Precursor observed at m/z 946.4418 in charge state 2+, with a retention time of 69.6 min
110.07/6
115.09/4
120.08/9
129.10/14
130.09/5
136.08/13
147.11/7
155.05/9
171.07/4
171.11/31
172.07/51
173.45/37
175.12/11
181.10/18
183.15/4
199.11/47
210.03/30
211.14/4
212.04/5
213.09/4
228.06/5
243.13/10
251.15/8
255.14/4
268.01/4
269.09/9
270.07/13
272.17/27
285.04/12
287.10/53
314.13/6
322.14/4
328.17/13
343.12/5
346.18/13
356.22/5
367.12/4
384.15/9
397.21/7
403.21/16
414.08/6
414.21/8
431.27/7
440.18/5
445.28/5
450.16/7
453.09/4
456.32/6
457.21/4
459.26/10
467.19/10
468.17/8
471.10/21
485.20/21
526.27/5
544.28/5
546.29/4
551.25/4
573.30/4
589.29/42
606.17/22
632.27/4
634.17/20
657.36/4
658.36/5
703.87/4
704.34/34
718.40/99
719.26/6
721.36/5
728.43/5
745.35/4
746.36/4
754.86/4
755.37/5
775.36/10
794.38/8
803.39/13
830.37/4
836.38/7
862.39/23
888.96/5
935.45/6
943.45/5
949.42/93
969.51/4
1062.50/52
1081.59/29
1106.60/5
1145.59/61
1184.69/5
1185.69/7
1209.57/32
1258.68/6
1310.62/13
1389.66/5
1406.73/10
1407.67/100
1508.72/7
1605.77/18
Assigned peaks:
imm(F) 120.08
b2-NH3 155.05
internal PT-CO 171.11
b2 172.07
y1 175.12
internal PT-H2O 181.10
internal PT 199.11
internal DP 213.09
y2-NH3 255.14
b3-H2O 269.09
b3-NH3 270.07
y2 272.17
b3 287.10
internal DPT 314.13
internal PTF-H2O 328.17
internal PTF 346.18
b4-NH3 367.12
b4 384.15
internal PTPT 397.21
y3 403.21
a5 457.21
internal PTFI 459.26
b5-H2O 467.19
b5-NH3 468.17
b5 485.20
internal PTPTF 544.28
internal PTFIS 546.29
y4 589.29
internal PTPTFI 657.36
y12 2+ 704.34
y13 2+ 754.86
y13 2+ iso1 755.37
y6 775.36
y14-H2O 2+ 794.38
y14 2+ 803.39
b8 830.37
y7 862.39
b9 943.45
y8 949.42
y9 1062.50
y10 1209.57
y11 1310.62
y12-H2O 1389.66
y12 1407.67
y13 1508.72
y14 1605.77
Likeliest peptide: NGDPTPTFISSADWMPR
Probability: 90%
Molecular formula: C83H122N22O27S; Precursor mass error: +6.3 ppm; Share of listed intensity explained: 60%; From protein: Polyphosphate kinase (ppk, A0AA86AN10); Residues: 595-611

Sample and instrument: The study's record names Sulfurospirillum multivorans and Sulfurospirillum cavolei NBRC 109482. The sample: material: cells; extract: crude extract, short SDS gel cleanup. Proteolytic enzyme: trypsin. Instrument: Orbitrap Fusion, HCD.